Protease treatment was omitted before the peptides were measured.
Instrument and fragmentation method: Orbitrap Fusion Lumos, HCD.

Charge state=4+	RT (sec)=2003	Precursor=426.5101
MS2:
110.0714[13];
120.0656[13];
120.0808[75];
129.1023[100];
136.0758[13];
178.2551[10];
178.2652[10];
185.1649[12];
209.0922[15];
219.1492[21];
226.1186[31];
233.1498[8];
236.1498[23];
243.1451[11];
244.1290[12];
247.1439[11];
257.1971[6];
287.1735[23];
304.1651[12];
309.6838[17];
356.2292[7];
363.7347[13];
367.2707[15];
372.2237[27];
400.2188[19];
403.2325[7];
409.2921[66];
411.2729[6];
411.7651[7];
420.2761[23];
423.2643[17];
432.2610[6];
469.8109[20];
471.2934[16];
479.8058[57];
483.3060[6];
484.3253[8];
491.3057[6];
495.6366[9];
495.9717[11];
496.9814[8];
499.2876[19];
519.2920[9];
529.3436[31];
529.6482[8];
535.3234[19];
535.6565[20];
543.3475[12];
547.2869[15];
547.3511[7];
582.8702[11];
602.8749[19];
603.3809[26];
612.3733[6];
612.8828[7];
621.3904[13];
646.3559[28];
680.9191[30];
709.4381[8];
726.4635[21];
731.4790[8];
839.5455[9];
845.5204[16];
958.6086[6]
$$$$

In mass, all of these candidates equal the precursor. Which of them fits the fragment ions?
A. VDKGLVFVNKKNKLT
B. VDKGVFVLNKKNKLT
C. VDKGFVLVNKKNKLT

B fits best. Per candidate, the matched b and y ions number 11 for A, 16 for B and 13 for C.

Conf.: almost certain, 99%
Peak identities:
120.07	y1
233.15	y2
603.38	y5
731.48	y6
845.52	y7
423.26	y7++
958.61	y8
479.81	y8++
529.34	y9++
602.87	y10++
680.92	y12++
496.98	y13+++
535.32	y14+++
400.22	b4
499.29	b5
646.36	b6
471.29	y8-NH3++
372.22	a4
304.17	GVF internal
356.23	LNK internal
403.23	GVFV internal
432.26	KGVF internal
484.33	LNKK internal
120.08	imm. F
535.66	y14+++ iso1